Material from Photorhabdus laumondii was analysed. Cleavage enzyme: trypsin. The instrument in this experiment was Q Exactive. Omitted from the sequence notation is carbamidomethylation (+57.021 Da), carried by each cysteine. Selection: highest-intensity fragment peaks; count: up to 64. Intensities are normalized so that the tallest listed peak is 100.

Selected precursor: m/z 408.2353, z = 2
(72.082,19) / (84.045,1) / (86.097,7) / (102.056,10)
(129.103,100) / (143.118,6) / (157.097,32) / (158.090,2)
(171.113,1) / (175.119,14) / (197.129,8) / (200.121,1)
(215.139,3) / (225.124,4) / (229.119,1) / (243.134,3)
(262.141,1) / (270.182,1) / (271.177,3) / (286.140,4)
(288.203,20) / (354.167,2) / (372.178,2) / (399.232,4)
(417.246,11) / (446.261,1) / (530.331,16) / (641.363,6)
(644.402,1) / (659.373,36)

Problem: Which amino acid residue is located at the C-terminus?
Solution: Arginine [R].

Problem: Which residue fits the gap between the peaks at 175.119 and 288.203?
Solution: That is a gap of 113.084, so it matches leucine or isoleucine (L/I) (residue mass 113.084).

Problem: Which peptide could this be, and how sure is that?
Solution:
1) GVELEIR: secure, 99%

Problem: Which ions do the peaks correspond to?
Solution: 129.103 = a2 | 659.373 = y5 | 157.097 = b2 | 288.203 = y2 | 72.082 = Imm-V | 530.331 = y4 | 175.119 = y1 | 417.246 = y3 | 102.056 = Imm-E | 86.097 = Imm-L/I | 286.140 = b3 | 399.232 = y3-18 | 225.124 = EL-18 internal | 271.177 = y2-17 | 215.139 = EL-28 internal | 243.134 = EL internal | 372.178 = ELE internal | 354.167 = ELE-18 internal | 158.090 = y1-17 | 84.045 = Imm-E-18 | 229.119 = VE internal

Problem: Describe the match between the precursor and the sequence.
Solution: Error +1.4 ppm vs. calculated m/z 408.2347.

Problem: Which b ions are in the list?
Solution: b2 and b3.